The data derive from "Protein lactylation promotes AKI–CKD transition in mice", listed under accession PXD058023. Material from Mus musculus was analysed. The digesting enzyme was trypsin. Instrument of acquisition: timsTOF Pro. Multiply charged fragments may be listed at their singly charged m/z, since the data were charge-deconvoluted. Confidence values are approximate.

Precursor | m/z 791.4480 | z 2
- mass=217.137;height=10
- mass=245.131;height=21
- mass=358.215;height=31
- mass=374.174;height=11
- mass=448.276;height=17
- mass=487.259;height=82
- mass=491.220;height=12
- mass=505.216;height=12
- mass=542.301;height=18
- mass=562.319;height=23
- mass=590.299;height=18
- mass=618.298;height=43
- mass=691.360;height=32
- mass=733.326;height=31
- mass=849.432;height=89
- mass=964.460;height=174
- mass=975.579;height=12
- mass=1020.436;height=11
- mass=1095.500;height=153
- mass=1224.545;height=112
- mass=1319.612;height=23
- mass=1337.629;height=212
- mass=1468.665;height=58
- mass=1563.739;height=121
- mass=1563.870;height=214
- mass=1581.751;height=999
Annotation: 975.579 y8; 491.220 b4-NH3; 590.299 b5-NH3
Assignment: QHIEVLKESLTAK[+86.0368]
Estimated probability: 25%
Competing matches: QHIEVLK[+86.0368]ESLTAK (10%)
Positional isomers that this scan does not fully resolve.
Observed mass: 1580.881 Da